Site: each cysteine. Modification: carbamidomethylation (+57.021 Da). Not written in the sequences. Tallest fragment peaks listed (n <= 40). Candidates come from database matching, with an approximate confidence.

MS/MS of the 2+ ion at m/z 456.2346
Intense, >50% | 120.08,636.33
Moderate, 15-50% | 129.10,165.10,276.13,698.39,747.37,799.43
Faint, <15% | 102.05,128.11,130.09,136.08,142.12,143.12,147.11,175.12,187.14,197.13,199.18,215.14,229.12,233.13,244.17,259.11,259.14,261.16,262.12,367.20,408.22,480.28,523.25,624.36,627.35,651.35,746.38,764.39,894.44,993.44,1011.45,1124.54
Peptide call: FQLDFNK
Est. probability: 99%
Alternative assignments: none close
Elemental formula: C43H62N10O12
Calculated monoisotopic mass: 910.4549 Da
Precursor error: -0.2 ppm
Matched intensity: 61%
Cleavages seen: 6 of 6
Precursor neutral mass: 910.455 Da
Residues the ladder does not order: none
Annotation: 120.08 [imm F]; 129.10 [y_1-18]; 130.09 [y_1-17]; 147.11 [y_1]; 229.12 [int. LD]; 259.11 [b_2-17]; 261.16 [y_2]; 262.12 [int. FN]; 276.13 [b_2]; 408.22 [y_3]; 523.25 [y_4]; 636.33 [y_5]; 746.38 [y_6-18]; 747.37 [y_6-17]; 764.39 [y_6]

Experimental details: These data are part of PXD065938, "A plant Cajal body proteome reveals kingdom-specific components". Species of origin: Nicotiana benthamiana. Sample conditions: material: leaf nuclear fractions and isolated Cajal bodies; extract: fluorescence-activated sorted nuclei and particles, crosslink reversed; method: label-free, Orbitrap Exploris 480, top20 HCD; pooled peak list. Proteins were cut into peptides with trypsin. Note that fragments of known charge are reported as if singly charged.